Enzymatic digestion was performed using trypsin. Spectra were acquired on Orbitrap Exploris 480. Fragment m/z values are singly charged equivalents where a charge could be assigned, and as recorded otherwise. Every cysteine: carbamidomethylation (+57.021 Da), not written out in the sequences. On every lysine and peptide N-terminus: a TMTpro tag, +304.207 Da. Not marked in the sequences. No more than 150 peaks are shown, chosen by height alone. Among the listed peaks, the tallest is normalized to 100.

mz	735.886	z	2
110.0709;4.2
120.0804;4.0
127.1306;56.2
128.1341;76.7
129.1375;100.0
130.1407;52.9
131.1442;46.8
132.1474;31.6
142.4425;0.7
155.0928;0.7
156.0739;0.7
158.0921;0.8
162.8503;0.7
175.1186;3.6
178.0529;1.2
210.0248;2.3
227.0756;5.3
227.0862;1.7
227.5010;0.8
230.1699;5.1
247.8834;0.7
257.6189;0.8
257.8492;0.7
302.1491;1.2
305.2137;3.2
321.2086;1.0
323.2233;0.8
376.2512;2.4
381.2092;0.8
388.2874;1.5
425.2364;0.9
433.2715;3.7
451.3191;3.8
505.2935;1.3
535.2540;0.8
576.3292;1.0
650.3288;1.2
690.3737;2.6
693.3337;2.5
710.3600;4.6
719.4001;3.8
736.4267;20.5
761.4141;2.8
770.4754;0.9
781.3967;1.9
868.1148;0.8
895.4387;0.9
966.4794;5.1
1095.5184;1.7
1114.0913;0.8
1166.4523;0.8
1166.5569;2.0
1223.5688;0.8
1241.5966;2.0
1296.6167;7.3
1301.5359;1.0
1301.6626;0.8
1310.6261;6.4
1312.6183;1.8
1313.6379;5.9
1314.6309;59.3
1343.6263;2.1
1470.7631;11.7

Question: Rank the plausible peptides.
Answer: AEANAPGFFSR
Est. probability: 0.99
Not ruled out: none in contention

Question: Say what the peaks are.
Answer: immonium F = 120.08, reporter ion = 127.13, reporter ion = 128.13, reporter ion = 129.14, reporter ion = 130.14, reporter ion = 131.14, reporter ion = 132.15, y1-NH3 = 158.09, y1 = 175.12, intact tag = 305.21, b1 = 376.25, b2 = 505.29, b3 = 576.33, b4 = 690.37, y6-NH3 = 693.33, y6 = 710.36, b5 = 761.41, y7 = 781.40, y8 = 895.44, y9 = 966.48, y10 = 1095.52, precursor = 1470.76